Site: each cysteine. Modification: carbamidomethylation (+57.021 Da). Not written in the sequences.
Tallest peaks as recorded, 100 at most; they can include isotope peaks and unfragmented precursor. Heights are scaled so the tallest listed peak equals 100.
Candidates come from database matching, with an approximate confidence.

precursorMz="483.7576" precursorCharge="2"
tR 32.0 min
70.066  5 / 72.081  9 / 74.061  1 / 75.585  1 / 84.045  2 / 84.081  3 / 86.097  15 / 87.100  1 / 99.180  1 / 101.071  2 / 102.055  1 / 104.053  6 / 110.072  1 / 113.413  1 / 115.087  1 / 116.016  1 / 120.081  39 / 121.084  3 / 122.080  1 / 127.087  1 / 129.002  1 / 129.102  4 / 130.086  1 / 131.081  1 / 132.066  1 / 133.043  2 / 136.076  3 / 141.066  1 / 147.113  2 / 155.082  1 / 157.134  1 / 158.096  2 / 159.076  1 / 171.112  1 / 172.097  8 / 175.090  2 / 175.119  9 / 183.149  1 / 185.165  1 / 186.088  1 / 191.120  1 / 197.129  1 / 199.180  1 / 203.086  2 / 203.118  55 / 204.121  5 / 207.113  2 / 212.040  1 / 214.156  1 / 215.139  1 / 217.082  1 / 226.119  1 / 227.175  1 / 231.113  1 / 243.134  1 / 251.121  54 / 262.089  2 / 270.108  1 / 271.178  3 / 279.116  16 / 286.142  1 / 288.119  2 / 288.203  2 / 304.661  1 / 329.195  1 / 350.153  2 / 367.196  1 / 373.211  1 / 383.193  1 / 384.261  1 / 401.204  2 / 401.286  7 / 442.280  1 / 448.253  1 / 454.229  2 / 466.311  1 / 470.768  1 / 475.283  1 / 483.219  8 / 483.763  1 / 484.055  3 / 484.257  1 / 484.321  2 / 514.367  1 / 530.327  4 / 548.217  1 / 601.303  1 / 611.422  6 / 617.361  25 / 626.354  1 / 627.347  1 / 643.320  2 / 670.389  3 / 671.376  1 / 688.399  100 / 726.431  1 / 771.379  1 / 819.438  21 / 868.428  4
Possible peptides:
1. FMASEIIR, 99%
PTMs: none
Bonds covered: 7 of 7
Residues the ladder does not order: none
Matched peaks: 175.119 = y1 +R; 288.203 = y2 +I; 401.286 = y3 +I; 530.327 = y4 +E; 617.361 = y5 +S; 688.399 = y6 +A; 819.438 = y7 +M; 279.116 = b2 +FM; 350.153 = b3 +A; 271.178 = y2-NH3; 384.261 = y3-NH3; 670.389 = y6-H2O; 671.376 = y6-NH3; 548.217 = b5-H2O; 251.121 = a2; 131.081 = internal-AS-CO; 141.066 = internal-AS-H2O; 159.076 = internal-AS; 175.090 = internal-MA-CO; 199.180 = internal-II-CO; 203.086 = internal-MA; 215.139 = internal-EI-CO; 217.082 = internal-SE; 227.175 = internal-II; 243.134 = internal-EI; 270.108 = internal-ASE-H2O; 288.119 = internal-ASE; 401.204 = internal-ASEI; 84.045 = imm. E-H2O; 86.097 = imm. L/I; 102.055 = imm. E; 104.053 = imm. M; 120.081 = imm. F; 87.100 = imm. L/I+i; 121.084 = imm. F+i

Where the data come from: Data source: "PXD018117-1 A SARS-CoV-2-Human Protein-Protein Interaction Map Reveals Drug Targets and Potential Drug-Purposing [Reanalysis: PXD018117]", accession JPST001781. Tagged SARS-CoV-2 proteins expressed in human cells, affinity purified with interacting host proteins, digested and analysed by LC-MS/MS on a Q Exactive Plus; results processed with MaxQuant. The proteins were cleaved with trypsin. Instrument: Q Exactive Plus.